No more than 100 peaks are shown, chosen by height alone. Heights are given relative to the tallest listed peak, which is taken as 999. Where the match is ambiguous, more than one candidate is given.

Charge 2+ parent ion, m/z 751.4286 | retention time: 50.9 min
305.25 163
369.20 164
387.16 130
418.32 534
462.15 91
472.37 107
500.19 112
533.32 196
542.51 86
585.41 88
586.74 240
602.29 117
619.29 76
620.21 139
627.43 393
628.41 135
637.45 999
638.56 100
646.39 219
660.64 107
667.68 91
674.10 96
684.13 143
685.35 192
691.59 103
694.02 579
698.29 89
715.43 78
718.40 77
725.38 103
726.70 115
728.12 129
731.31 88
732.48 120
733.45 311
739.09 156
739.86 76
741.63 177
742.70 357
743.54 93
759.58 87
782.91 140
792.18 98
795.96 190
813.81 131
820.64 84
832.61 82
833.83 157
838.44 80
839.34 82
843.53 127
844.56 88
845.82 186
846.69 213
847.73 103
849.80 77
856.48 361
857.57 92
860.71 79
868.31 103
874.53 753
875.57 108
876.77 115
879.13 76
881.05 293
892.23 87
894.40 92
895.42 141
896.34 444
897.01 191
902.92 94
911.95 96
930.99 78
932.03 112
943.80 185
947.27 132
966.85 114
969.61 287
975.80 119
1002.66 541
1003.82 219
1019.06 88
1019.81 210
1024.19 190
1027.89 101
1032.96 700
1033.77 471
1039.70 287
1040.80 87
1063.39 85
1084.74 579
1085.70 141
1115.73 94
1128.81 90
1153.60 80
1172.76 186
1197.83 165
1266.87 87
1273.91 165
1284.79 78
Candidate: DITGLKDIIDISAK 99%
Modifications: none
Calculated mass: 1500.8399 Da
Mass error: +1.8 ppm
Intensity explained: 42%
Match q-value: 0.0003
Peptide ends: one end was not made by the enzyme
Order not shown by the fragments: A13-K14
Explained peaks:
- y(3), 305.25
- b(4)-H2O, 369.20
- b(4), 387.16
- y(4), 418.32
- a(5), 472.37
- b(5), 500.19
- y(5), 533.32
- y(12)²⁺, 637.45
- y(6), 646.39
- y(13)²⁺, 694.02
- a(7), 715.43
- b(7)-H2O, 725.38
- precursor-H2O²⁺, 742.70
- y(7), 759.58
- b(8)-H2O, 838.44
- b(8), 856.48
- b(8) M+1, 857.57
- y(8), 874.53
- y(8) M+1, 875.57
- b(9), 969.61
- y(9), 1002.66
- y(9) M+1, 1003.82
- b(10), 1084.74
- b(10) M+1, 1085.70
- y(10), 1115.73
- y(11), 1172.76
- y(12), 1273.91
- b(12), 1284.79

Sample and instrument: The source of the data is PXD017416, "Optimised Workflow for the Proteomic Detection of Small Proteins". The sample originates from Bacillus subtilis subsp. subtilis str. 168. The sample: strain: 168 trp+; material: cells (intracellular proteins); extract: Arg-C digest; method: LTQ Orbitrap Elite, CID. The fragments were produced by CID. The fragment scans are low resolution (about ±0.5 m/z).